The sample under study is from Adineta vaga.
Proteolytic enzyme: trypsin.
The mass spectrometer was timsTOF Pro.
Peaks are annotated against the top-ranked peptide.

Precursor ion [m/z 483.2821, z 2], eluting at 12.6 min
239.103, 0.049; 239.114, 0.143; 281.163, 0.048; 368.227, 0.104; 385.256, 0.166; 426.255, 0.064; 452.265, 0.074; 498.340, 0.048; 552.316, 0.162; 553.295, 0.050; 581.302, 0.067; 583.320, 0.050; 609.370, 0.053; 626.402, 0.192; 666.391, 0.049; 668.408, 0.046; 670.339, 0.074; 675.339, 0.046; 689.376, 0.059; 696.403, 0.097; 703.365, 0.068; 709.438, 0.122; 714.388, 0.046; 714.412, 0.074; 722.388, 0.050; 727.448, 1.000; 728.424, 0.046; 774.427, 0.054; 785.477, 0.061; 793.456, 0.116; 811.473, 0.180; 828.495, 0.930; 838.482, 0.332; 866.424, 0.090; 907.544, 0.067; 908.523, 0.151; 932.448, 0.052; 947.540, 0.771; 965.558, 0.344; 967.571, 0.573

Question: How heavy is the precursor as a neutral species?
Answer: That works out to 964.550 Da: (m/z − 1.00728) × 2.

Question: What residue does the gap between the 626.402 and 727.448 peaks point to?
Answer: The two peaks differ by 101.046; this matches threonine (T), residue mass 101.048.

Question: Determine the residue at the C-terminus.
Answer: R, that is, arginine.

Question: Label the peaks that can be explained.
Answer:
* 239.114 = b2
* 368.227 = y3-NH3
* 385.256 = y3
* 498.340 = y4
* 581.302 = b5
* 609.370 = y5-NH3
* 626.402 = y5
* 709.438 = y6-H2O
* 727.448 = y6
* 811.473 = y7-NH3
* 828.495 = y7
* 965.558 = prec

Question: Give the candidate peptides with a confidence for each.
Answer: HTTQLPLR, near certain, 99%

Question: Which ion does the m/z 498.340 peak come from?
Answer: At m/z 498.340 the ion is y4, which denotes the last 4 residues (LPLR), charge 1+.

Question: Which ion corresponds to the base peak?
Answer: The ion y6 accounts for m/z 727.448: the last 6 residues (TQLPLR), charge 1+.